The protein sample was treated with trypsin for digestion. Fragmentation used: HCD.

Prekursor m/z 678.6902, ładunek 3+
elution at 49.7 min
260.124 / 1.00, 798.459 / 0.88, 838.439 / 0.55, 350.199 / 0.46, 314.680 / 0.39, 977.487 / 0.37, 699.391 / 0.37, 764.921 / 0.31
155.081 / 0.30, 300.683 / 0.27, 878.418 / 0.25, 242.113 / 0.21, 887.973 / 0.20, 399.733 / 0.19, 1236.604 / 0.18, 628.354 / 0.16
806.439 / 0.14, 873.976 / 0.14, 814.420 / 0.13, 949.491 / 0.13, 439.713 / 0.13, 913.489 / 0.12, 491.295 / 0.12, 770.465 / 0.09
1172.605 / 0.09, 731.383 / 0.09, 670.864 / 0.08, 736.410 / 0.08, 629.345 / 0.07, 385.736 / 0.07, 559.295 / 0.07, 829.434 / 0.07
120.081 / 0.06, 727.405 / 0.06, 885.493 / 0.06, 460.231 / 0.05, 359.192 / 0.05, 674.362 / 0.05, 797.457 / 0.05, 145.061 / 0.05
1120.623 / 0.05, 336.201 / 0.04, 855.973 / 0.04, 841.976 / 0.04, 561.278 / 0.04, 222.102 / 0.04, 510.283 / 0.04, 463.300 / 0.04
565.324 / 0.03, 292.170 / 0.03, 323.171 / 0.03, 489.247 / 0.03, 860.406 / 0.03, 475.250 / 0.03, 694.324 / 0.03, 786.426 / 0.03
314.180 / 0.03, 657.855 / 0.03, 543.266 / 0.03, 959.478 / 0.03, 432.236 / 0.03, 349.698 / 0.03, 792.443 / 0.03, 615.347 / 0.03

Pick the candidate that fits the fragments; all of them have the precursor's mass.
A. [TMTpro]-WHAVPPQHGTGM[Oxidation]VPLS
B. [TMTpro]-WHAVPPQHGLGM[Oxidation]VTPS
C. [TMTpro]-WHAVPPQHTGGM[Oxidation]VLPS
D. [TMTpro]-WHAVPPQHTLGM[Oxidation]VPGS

D fits best. b and y ions matched to peaks: 11 for A, 11 for B, 10 for C and 16 for D.

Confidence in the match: very high
Explained peaks:
y3: 260.124
b4: 798.459
b12^2+: 838.439
b3^2+: 350.199
b2^2+: 314.680
b3: 699.391
b11^2+: 764.921
internal PG: 155.081
y3-H2O: 242.113
b13^2+: 887.973
b4^2+: 399.733
y12: 1236.604
b2: 628.354
b1: 491.295
a4: 770.465
y12-CH4SO: 1172.605
b9-H2O^2+: 670.864
b10^2+: 736.410
b8^2+: 629.345
b12-H2O^2+: 829.434
b10-H2O^2+: 727.405
internal PPQH: 460.231
y4: 359.192
internal PPQHTL: 674.362
y2-H2O: 145.061
b7: 1120.623
y11-H2O^2+: 561.278
a1: 463.300
internal PPQ: 323.171